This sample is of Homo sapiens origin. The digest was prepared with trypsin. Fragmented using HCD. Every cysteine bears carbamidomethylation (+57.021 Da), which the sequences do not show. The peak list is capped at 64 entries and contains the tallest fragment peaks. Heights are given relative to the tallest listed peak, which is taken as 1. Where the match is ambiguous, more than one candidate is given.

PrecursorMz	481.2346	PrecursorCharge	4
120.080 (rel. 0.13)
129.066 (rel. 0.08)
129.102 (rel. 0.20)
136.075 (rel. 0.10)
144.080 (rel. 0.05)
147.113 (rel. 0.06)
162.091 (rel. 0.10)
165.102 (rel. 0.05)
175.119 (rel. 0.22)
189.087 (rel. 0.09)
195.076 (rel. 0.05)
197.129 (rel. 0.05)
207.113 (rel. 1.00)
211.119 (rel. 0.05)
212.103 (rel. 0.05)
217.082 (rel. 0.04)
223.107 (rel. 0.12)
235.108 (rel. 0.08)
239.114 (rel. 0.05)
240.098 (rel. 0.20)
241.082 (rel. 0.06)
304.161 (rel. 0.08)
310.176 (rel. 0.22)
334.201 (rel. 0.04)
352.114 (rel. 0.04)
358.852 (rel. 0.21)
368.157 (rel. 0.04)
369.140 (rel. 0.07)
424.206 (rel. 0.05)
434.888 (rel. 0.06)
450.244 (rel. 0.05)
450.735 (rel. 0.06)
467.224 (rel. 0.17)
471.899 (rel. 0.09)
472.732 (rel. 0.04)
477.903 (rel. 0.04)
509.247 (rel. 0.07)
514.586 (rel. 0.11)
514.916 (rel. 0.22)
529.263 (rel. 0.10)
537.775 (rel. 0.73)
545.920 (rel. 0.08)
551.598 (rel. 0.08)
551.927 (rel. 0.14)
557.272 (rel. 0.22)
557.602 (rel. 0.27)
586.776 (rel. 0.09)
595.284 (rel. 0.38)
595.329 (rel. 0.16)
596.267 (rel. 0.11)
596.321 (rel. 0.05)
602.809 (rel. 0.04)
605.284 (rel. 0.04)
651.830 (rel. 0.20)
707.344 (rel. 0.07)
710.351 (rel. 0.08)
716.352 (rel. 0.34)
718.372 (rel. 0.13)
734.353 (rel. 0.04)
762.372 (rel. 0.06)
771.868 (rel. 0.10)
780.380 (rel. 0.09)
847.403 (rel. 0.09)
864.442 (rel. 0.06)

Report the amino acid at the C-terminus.
It is arginine (R).

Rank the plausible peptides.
{"SFQQELDARHDKYER": "near certain, 99%"}

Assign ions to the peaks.
imm F = 120.080, imm Y = 136.075, y1 = 175.119, a2 = 207.113, b2 = 235.108, y2 = 304.161, y8(3+) = 358.852, y6(2+) = 424.206, y10(3+) = 434.888, y3 = 467.224, y11(3+) = 477.903, y8(2+) = 537.775, y9-NH3(2+) = 586.776, y9(2+) = 595.284, y10(2+) = 651.830, y11-H2O(2+) = 707.344, y5 = 710.351, y11(2+) = 716.352, y12-NH3(2+) = 771.868, y12(2+) = 780.380, y6 = 847.403

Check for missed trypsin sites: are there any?
Cleavage was missed after R9 and K12, for a total of 2.

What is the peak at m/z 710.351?
Ion y5 is the peak at m/z 710.351: the last 5 residues (DKYER), charge 1+.